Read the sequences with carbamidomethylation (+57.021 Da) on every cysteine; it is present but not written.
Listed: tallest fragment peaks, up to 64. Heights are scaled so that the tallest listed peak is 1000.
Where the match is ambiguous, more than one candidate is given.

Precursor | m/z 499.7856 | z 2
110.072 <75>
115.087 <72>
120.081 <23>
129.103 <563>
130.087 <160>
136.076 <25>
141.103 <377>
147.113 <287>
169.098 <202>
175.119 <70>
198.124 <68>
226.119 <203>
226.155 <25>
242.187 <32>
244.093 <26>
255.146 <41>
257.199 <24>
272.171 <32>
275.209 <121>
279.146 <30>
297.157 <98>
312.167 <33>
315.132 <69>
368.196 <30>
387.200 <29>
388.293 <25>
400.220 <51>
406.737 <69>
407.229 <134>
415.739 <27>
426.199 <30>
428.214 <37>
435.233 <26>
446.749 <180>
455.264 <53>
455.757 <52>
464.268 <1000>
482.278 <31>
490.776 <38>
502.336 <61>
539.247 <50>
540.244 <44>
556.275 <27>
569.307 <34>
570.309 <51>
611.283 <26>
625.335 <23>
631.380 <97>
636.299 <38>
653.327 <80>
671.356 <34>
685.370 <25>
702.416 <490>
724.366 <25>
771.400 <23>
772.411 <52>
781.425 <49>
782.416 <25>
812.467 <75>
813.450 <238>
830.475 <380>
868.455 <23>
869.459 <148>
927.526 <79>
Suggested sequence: APQAENLKK - high
PTMs: none
Formula: C43H75N13O14
Precursor error: +1.0 ppm
Explained intensity: 80%
Backbone bonds with an ion: 8 of 8
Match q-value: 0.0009
Order taken from the database: none
Explained peaks: y(1) +K at 147.113; y(2) +K at 275.209; y(3) +L at 388.293; y(4) +N at 502.336; y(5) +E at 631.380; y(6) +A at 702.416; y(7) +Q at 830.475; y(7)++ at 415.739; y(8) +P at 927.526; y(8)++ at 464.268; b(2) +AP at 169.098; b(3) +Q at 297.157; b(4) +A at 368.196; b(6) +EN at 611.283; b(7) +L at 724.366; y(1)-H2O at 129.103; y(1)-NH3 at 130.087; y(2)-H2O at 257.199; y(7)-H2O at 812.467; y(7)-NH3 at 813.450; y(7)-H2O++ at 406.737; y(7)-NH3++ at 407.229; y(8)-H2O++ at 455.264; y(8)-NH3++ at 455.757; b(3)-H2O at 279.146; a(2) at 141.103; int PQ-CO at 198.124; int PQ at 226.119; int LK at 242.187; int EN at 244.093; int AEN at 315.132; int PQAE at 426.199; int AENL at 428.214; int PQAEN at 540.244; int PQAENL at 653.327

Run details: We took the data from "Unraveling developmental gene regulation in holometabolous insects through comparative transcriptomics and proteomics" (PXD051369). The biological material was derived from Bombyx mori. Sample details: material: whole animal; time: pupa, day 3 post-pupation; stage: pupa. Protein cleavage by trypsin. MS instrument: Orbitrap Exploris 480 | fragmentation: HCD.